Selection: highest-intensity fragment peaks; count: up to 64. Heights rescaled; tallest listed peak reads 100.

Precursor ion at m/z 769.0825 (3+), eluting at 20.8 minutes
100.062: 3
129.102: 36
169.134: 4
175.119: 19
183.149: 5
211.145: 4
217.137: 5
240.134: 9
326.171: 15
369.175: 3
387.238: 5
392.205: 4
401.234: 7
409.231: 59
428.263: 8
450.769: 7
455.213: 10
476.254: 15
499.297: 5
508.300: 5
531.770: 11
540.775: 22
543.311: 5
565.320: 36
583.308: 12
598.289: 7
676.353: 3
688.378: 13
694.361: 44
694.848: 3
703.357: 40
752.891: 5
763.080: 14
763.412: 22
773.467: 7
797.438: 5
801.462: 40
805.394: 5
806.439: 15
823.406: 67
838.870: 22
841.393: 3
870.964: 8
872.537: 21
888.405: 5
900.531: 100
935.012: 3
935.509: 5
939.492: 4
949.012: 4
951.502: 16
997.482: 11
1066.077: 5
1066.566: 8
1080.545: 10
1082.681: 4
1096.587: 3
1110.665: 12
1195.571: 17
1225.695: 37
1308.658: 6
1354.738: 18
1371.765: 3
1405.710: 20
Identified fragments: 175.119 y1+, 409.231 y3+, 508.300 y4+, 565.320 y5+, 694.361 y6+, 823.406 y7+, 951.502 y8+, 476.254 y8++, 1080.545 y9+, 540.775 y9++, 1195.571 y10+, 598.289 y10++, 1308.658 y11+, 1405.710 y12+, 703.357 y12++, 752.891 y13++, 939.492 y16++, 1096.587 y19++, 428.263 b4+, 688.378 b6+, 801.462 b7+, 401.234 b7++, 900.531 b8+, 450.769 b8++, 499.297 b9++, 1110.665 b10+, 1225.695 b11+, 1354.738 b12+, 806.439 b14++, 870.964 b15++, 949.012 b17++, 392.205 y3-NH3+, 676.353 y6-H2O+, 805.394 y7-H2O+, 531.770 y9-H2O++, 694.848 y12-NH3++, 797.438 b14-H2O++, 773.467 a7+, 872.537 a8+, 763.080 precursor-H2O+++, 763.412 precursor-NH3+++, 183.149 int(PL-CO), 211.145 int(PL), 326.171 int(PLD), 455.213 int(PLDE), 583.308 int(PLDEK)
Candidates, best first:
* IASRPYIVPLDEKEEGVPHR - 0.99
Calculated monoisotopic mass: 2304.2226 Da; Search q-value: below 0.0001; Observed mass: 2304.226 Da

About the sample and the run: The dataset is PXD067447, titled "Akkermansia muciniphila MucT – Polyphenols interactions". The origin of the sample is Akkermansia muciniphila ATCC BAA-835. Experimental condition: strain: MucT (ATCC BAA-835); material: cells; medium: basal medium; treatment: vehicle control; time: 21 h. Cleaved with trypsin. Acquired on Orbitrap Exploris 480 with HCD.